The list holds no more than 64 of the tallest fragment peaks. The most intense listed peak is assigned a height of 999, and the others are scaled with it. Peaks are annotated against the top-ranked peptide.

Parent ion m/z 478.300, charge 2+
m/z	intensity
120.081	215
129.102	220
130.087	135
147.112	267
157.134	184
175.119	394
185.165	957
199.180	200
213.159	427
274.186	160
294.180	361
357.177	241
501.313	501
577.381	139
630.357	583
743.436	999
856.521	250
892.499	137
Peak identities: y1 +R at 175.119, y2 +V at 274.186, y4 +NL at 501.313, y5 +E at 630.357, y6 +L at 743.436, y7 +L at 856.521, b2 +VL at 213.159, a2 at 185.165, internal LEN at 357.177
Candidate peptides:
1. VLLENLVR | 99%
Modifications: none
Elemental formula: C43H78N12O12
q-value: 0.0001
Protein: Aconitate hydratase (acnA, B4EW11)
Protein positions: 44-51
Species: Proteus mirabilis
Neutral mass: 954.585 Da
Order taken from the database: N5-L6

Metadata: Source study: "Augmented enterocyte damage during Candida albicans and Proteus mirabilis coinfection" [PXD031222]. Species listed for the study: Candida albicans and Proteus mirabilis HI4320. The study asks why coinfection of enterocytes with Candida albicans and Proteus mirabilis causes more host cell damage than either microbe alone. For proteomics, P. mirabilis was grown in plain cell culture medium (KBM) or in Candida-conditioned KBM (CCM) for 5 h. Bacterial pellets (proteome) and supernatants (secretome) were analysed to compare hemolysin HpmA abundance. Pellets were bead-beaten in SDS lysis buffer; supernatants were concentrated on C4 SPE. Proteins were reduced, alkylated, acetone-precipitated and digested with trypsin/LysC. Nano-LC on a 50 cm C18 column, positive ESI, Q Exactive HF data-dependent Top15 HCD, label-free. Recorded for this sample: strain: HI4320; medium: KBM cell culture medium; treatment: none (unconditioned medium); time: 5 h. The proteins underwent trypsin digestion. The instrument was Q Exactive HF.